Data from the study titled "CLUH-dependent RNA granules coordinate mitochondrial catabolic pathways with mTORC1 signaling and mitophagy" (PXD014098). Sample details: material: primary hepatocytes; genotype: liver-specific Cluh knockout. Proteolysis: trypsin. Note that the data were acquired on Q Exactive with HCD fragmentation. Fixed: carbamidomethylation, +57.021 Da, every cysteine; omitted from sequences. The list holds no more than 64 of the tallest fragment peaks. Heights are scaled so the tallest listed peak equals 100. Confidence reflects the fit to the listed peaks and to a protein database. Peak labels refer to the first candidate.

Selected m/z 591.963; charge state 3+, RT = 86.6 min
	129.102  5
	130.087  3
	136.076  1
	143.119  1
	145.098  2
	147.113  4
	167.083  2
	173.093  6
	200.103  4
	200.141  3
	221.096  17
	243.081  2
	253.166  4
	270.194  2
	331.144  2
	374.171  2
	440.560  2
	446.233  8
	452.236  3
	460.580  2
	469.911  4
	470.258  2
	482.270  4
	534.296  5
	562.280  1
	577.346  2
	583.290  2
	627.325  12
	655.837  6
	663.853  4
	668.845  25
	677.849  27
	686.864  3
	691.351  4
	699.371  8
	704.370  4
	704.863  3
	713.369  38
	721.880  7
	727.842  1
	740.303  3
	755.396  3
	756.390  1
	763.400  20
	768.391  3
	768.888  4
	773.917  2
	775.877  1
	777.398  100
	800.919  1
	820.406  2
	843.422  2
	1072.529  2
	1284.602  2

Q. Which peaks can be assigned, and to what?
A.
b14^2: 777.398
b13^2: 713.369
b12^2: 677.849
b12-18^2: 668.845
y2: 221.096
b11^2: 627.325
AT internal: 173.093
b9^2: 534.296
AQ internal: 200.103
b2-17: 253.166
b14-17^2: 768.888
b4: 482.270
b14-18^2: 768.391
b2: 270.194
y3-18: 331.144
b10-17^2: 583.290
AT-28 internal: 145.098

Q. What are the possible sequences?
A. LRPDRVAMQDATAQMA
Confidence in the match: 0.99
Lower-ranked matches: none found

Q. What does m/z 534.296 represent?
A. m/z 534.296 is due to b9^2, that is, the first 9 residues (LRPDRVAMQ), charge 2+.